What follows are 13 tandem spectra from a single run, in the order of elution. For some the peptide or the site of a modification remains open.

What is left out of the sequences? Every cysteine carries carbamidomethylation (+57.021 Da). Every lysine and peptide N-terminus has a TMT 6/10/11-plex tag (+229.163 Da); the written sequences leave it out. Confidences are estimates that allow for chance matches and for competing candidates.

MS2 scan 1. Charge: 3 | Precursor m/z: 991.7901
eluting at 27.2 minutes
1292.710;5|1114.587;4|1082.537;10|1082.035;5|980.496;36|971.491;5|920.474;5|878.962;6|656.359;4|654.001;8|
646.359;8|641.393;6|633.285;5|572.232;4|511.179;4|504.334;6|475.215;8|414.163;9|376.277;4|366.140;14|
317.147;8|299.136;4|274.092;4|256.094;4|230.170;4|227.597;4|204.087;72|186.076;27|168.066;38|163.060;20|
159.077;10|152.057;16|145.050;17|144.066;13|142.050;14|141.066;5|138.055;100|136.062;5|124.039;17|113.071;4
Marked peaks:
oxonium HexNAc fragment	138.055
oxonium HexNAc fragment	144.066
oxonium HexNAc-2H2O	168.066
oxonium HexNAc-H2O	186.076
oxonium HexNAc	204.087
intact tag	230.170
oxonium HexHexNAc	366.140
y1+	376.277
int(PNDS)	414.163
y2+	504.334
y3+	641.393
Y1+++	654.001
Y0++	878.962
Y1++	980.496
Y2++	1082.035
Y2++ iso1	1082.537
y7+	1114.587
Candidate sequences:
#1 SPNDSEAWHQK plus an N-glycan near 1216 Da; its composition is open (confidence 90%)

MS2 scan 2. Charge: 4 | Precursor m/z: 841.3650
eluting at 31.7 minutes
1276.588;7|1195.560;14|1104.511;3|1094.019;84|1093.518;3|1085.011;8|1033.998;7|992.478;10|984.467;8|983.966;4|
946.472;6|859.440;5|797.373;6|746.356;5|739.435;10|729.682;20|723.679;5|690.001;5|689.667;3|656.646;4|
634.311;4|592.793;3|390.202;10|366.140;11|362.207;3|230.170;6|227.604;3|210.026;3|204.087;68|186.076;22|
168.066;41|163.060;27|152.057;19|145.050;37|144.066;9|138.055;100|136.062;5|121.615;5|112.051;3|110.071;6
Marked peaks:
imm H	110.071
oxonium HexNAc fragment	138.055
oxonium HexNAc fragment	144.066
oxonium HexNAc-2H2O	168.066
oxonium HexNAc-H2O	186.076
oxonium HexNAc	204.087
intact tag	230.170
a1+	362.207
oxonium HexHexNAc	366.140
b1+	390.202
b9++	592.793
b10-H2O++	634.311
Y1+++	729.682
b5+	746.356
Y2+++	797.373
b6+	859.440
b7+	946.472
Y0++	992.478
Y1++	1094.019
Y2++	1195.560
Y3++	1276.588
Candidate sequences:
#1 CPMAGISHTTWHSN(HexNAc2Hex6)R (confidence 90%)

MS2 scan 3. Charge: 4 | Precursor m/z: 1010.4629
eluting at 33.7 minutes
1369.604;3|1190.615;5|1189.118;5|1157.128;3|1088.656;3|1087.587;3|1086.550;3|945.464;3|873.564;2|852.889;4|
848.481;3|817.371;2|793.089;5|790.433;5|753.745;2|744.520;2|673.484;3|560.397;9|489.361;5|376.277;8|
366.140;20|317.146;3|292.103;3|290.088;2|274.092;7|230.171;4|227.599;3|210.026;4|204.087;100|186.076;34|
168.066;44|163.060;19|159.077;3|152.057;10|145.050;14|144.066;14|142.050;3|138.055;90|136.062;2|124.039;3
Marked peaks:
oxonium HexNAc fragment	138.055
oxonium HexNAc fragment	144.066
oxonium HexNAc-2H2O	168.066
oxonium HexNAc-H2O	186.076
oxonium HexNAc	204.087
intact tag	230.171
oxonium HexHexNAc	366.140
y1+	376.277
y2+	489.361
y3+	560.397
y4+	673.484
y5+	744.520
Y1+++	793.089
y6+	873.564
Y0++	1087.587
y8+	1088.656
Y1++	1189.118
Candidate sequences:
#1 SM(ox)AGSGHNVSQEAIAIK carrying about 1865 Da of N-glycan of unsettled composition (confidence 90%)

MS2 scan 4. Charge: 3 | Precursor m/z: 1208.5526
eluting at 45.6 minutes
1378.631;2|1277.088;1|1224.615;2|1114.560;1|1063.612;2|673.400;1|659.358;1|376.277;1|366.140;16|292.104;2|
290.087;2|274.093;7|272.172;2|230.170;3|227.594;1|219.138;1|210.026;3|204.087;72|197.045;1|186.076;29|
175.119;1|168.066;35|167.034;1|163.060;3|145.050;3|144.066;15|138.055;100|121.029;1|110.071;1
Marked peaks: none
Candidate sequences: no reliable match

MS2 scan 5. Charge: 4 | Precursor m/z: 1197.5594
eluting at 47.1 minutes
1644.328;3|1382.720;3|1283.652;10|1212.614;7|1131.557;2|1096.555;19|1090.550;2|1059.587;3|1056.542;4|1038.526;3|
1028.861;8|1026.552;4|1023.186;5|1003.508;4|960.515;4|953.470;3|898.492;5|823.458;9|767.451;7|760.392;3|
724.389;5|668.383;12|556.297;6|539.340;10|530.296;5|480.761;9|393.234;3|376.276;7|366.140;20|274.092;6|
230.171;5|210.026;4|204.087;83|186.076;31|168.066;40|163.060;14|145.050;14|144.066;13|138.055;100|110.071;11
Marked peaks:
imm H	110.071
oxonium HexNAc fragment	138.055
oxonium HexNAc fragment	144.066
oxonium HexNAc-2H2O	168.066
oxonium HexNAc-H2O	186.076
oxonium HexNAc	204.087
intact tag	230.171
oxonium HexHexNAc	366.140
y1+	376.276
b1+	393.234
b6++	480.761
b7++	530.296
y2+	539.340
b2+	556.297
y3+	668.383
b4+	724.389
y11++	760.392
y4+	767.451
b5+	823.458
y5+	898.492
b6+	960.515
y6+	1026.552
Y0+++	1028.861
b7+	1059.587
Y1+++	1096.555
y18++	1131.557
y8+	1212.614
y9+	1283.652
y10+	1382.720
Y1++	1644.328
Candidate sequences:
#1 YYPAVHVYANGTHVAGEQMVEYK, glycosylated (about 1703 Da of glycan, composition uncertain) (confidence 90%)

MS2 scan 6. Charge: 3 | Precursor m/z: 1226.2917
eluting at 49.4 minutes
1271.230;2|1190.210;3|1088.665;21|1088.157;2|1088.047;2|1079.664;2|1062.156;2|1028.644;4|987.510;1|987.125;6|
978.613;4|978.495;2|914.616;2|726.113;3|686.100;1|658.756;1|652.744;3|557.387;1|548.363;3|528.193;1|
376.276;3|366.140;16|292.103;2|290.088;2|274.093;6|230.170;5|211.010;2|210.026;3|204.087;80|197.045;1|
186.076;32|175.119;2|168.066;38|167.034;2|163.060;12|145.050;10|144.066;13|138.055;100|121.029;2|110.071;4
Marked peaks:
oxonium HexNAc fragment	138.055
oxonium HexNAc fragment	144.066
oxonium HexNAc-2H2O	168.066
oxonium HexNAc-H2O	186.076
oxonium HexNAc	204.087
intact tag	230.170
oxonium HexHexNAc	366.140
y1+	376.276
oxonium Hex2HexNAc	528.193
y3+	548.363
Y1+++	726.113
b4+	914.616
Y0++	987.125
Y1++	1088.665
Y2++	1190.210
Y3++	1271.230
Candidate sequences:
#1 VLKDAVNNITAK, glycosylated (about 1703 Da of glycan, composition uncertain), taking the precursor as the M+1 isotope peak (confidence 90%)

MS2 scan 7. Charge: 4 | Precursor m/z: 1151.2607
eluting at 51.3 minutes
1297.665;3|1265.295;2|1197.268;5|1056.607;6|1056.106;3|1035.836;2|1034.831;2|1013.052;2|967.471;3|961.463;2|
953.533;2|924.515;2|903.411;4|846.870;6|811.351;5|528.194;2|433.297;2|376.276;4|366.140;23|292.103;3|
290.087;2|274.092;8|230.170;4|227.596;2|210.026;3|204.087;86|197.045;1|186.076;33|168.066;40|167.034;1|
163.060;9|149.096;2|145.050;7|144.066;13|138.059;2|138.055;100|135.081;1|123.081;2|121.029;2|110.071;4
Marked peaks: none
Candidate sequences: unassigned

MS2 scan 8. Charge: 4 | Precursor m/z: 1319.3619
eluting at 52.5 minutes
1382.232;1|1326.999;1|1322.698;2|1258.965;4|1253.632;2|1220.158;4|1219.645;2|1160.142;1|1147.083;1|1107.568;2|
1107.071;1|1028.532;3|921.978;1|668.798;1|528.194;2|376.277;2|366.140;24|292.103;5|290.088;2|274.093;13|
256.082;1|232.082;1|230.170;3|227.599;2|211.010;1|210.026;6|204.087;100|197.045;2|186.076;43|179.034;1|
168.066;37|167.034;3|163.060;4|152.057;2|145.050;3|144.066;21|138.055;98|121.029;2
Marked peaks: none
Candidate sequences: none found

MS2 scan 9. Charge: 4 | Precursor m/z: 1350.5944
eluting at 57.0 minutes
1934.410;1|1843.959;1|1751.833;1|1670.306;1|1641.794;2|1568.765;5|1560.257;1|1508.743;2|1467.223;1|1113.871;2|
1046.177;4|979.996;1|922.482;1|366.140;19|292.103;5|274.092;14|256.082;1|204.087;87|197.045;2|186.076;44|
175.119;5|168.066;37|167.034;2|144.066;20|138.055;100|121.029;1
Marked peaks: none
Candidate sequences: unassigned

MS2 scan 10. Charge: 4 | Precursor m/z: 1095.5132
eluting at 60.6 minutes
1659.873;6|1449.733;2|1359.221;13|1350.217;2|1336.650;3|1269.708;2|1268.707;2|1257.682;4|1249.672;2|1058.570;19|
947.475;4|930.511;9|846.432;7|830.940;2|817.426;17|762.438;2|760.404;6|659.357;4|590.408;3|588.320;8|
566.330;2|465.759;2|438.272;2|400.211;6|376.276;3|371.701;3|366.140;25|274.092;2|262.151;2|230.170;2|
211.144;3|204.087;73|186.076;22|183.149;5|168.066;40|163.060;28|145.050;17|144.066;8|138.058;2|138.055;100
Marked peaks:
oxonium HexNAc fragment	138.055
oxonium HexNAc fragment	144.066
oxonium HexNAc-2H2O	168.066
int(PI-CO)	183.149
oxonium HexNAc-H2O	186.076
oxonium HexNAc	204.087
int(PI)	211.144
intact tag	230.170
y2+	262.151
oxonium HexHexNAc	366.140
int(PILN)	438.272
int(PILNQ)	566.330
b4+	588.320
b5+	659.357
b6+	760.404
b7+	817.426
b8+	930.511
b9+	1058.570
Y0++	1257.682
b11+	1268.707
b11+ iso1	1269.708
Y1++	1359.221
Candidate sequences:
#1 TAADATGLQPILNQFTPANVSR, glycosylated (about 1865 Da of glycan, composition uncertain) (confidence 90%)

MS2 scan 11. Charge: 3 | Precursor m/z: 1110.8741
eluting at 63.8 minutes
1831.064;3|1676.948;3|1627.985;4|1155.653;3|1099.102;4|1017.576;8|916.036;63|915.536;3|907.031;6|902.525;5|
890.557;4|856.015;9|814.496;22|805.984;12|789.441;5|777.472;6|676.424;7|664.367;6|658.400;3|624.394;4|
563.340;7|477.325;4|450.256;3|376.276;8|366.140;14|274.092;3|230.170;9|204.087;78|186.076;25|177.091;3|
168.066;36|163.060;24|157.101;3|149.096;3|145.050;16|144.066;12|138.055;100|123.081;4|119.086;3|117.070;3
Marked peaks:
oxonium HexNAc fragment	138.055
oxonium HexNAc fragment	144.066
oxonium HexNAc-2H2O	168.066
oxonium HexNAc-H2O	186.076
oxonium HexNAc	204.087
intact tag	230.170
oxonium HexHexNAc	366.140
y1+	376.276
b2+	450.256
y2+	477.325
b3+	563.340
y3+	624.394
b4+	676.424
b5+	777.472
Y0++	814.496
b6+	890.557
Y1++	916.036
Y2++	1017.576
Y0+	1627.985
Y1+	1831.064
Candidate sequences:
#1 GYLLTLNFTK carrying about 1703 Da of N-glycan of unsettled composition (confidence 90%)

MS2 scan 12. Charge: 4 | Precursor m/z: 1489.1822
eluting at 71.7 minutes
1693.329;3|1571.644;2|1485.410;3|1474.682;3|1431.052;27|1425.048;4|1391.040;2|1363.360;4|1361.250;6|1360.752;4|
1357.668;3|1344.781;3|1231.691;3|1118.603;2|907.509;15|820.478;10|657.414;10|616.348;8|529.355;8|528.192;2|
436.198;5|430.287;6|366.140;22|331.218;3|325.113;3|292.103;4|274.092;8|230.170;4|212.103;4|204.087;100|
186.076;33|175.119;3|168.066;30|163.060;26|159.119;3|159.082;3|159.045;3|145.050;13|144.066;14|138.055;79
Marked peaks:
oxonium HexNAc fragment	138.055
oxonium HexNAc fragment	144.066
oxonium HexNAc-2H2O	168.066
y1+	175.119
oxonium HexNAc-H2O	186.076
oxonium HexNAc	204.087
int(PN)	212.103
intact tag	230.170
b1+	331.218
oxonium HexHexNAc	366.140
b2+	430.287
y3+	436.198
oxonium Hex2HexNAc	528.192
b3+	529.355
b4+	657.414
b5+	820.478
b6+	907.509
b8+	1118.603
b9+	1231.691
b10+	1344.781
b20++	1360.752
b20++ iso1	1361.250
Y0+++	1363.360
Y1+++	1431.052
Candidate sequences:
#1 TVVQYSPNLIFSGIEEIQKDSCESNQNITCR plus an N-glycan near 1865 Da; its composition is open, taking the precursor as the M+1 isotope peak (confidence 90%)

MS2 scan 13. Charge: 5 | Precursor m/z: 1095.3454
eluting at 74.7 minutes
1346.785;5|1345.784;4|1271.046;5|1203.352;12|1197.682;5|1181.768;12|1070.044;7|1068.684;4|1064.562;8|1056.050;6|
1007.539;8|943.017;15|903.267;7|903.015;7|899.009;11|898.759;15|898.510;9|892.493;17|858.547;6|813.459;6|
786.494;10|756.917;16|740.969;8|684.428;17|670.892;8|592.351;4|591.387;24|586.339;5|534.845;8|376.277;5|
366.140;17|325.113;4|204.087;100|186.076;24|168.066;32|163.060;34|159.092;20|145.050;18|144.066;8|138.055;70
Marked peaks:
oxonium HexNAc fragment	138.055
oxonium HexNAc fragment	144.066
imm W	159.092
oxonium HexNAc-2H2O	168.066
oxonium HexNAc-H2O	186.076
oxonium HexNAc	204.087
oxonium HexHexNAc	366.140
y1+	376.277
b7++	534.845
b8++	591.387
y7++	670.892
b9++	684.428
b10++	740.969
y9++	756.917
y10++	813.459
b5+	858.547
y12++	892.493
y13++	943.017
y14++	1007.539
y15-NH3++	1056.050
y15++	1064.562
b7+	1068.684
b8+	1181.768
Y0+++	1203.352
Y1+++	1271.046
Candidate sequences:
#1 RPYIVPILWLNETGTIGDEKAEMFK, glycosylated (about 1865 Da of glycan, composition uncertain) (confidence 90%)

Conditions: organism=Mus musculus. This study builds a tissue-resolved N-glycoproteome and proteome atlas of adult male and female C57BL/6N mice across 19 tissues to find sex-linked glycosylation differences. For each tissue, digests from five male and five female mice plus a pooled reference were TMT11plex-labelled, then analysed as HILIC-enriched glycopeptide and unenriched peptide fractions. Experimental condition: strain: C57BL/6N; material: small intestine; extract: glycopeptide enriched (ZIC-HILIC); sex: 5 male and 5 female mice plus pooled reference in one TMT set. The proteins had been digested by trypsin. Fragmentation: HCD; instrument: Orbitrap Exploris 240.